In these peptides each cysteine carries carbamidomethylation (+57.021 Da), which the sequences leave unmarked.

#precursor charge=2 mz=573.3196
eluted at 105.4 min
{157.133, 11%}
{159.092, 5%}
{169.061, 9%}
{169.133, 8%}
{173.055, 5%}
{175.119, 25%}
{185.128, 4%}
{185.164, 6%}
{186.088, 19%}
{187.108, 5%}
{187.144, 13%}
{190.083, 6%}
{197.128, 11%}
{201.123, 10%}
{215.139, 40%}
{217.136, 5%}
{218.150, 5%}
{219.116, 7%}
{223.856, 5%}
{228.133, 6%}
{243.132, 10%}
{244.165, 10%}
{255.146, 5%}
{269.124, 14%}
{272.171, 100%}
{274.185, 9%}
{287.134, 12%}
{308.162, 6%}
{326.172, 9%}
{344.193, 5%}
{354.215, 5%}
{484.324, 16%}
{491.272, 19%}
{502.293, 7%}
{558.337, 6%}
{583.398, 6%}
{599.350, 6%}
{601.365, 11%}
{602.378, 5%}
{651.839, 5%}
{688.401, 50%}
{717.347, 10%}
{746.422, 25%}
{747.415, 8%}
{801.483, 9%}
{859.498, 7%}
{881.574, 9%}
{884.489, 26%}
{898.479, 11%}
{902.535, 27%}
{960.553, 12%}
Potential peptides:
* GQTLFVIDPR | 99%
Modified residues: none; Precursor error: +0.5 ppm; Protein: Acriflavin resistance protein AcrE (acrE, O66917); Location: 94-103; Neutral mass: 1144.625 Da; Order not shown by the fragments: G1-Q2, V6-D8
Assignments: b2-NH3+ 169.061; y1+ 175.119; b2+ 186.088; y2-NH3+ 255.146; b3-H2O+ 269.124; y2+ 272.171; b3+ 287.134; int. IDP 326.172; y5+ 599.350; y6+ 746.422; y7+ 859.498; y8+ 960.553

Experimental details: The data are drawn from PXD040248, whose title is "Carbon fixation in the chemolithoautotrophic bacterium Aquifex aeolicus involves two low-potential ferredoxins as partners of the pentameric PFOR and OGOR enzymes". The sample under study is from Aquifex aeolicus. Recorded for this sample: strain: VF5; material: cells; medium: SME mineral medium with thiosulfate under H2/CO2; time: late exponential phase; extract: total protein extract (5% SDS), S-Trap digestion. The enzyme used for digestion was trypsin. The measurements used Q Exactive as the mass spectrometer and HCD for fragmentation.